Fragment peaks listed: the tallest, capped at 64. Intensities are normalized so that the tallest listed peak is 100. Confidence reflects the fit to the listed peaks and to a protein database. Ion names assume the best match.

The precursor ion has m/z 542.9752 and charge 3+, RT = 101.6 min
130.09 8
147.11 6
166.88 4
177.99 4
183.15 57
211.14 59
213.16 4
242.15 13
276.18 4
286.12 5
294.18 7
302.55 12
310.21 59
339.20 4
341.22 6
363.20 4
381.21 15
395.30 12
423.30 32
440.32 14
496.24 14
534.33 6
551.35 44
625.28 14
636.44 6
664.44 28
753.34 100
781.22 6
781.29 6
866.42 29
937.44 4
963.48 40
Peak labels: 130.09 = y1-17; 147.11 = y1; 183.15 = a2; 211.14 = b2; 213.16 = internal LV; 242.15 = internal IQ; 294.18 = y2; 310.21 = b3; 339.20 = internal QLP; 341.22 = internal VIQ; 363.20 = y3-18; 381.21 = y3; 395.30 = a4; 423.30 = b4; 496.24 = y4; 534.33 = b5-17; 551.35 = b5; 625.28 = y5; 636.44 = a6; 664.44 = b6; 753.34 = y7; 866.42 = y8; 963.48 = y9
ID: PLVIQLPIGAEDSFK [near certain, 99%]
Elemental formula: C76H123N17O22; Calculated mass: 1625.9029 Da; Explained intensity: 91%; Backbone bonds with an ion: 12 of 14; From protein: Elongation factor G, chloroplastic (KK1_001602, A0A151SKP1); Protein positions: 241-255; Residues the ladder does not order: P1-L2, G9-A10

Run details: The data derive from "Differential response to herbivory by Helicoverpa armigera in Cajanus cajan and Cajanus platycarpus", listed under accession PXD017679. Species of origin: Cajanus cajan. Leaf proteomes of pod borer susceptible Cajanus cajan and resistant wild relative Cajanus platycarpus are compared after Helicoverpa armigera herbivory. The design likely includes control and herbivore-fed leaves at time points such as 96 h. Conditions of this sample: material: leaf. The peptides result from digestion with trypsin. Acquisition instrument: Q Exactive HF.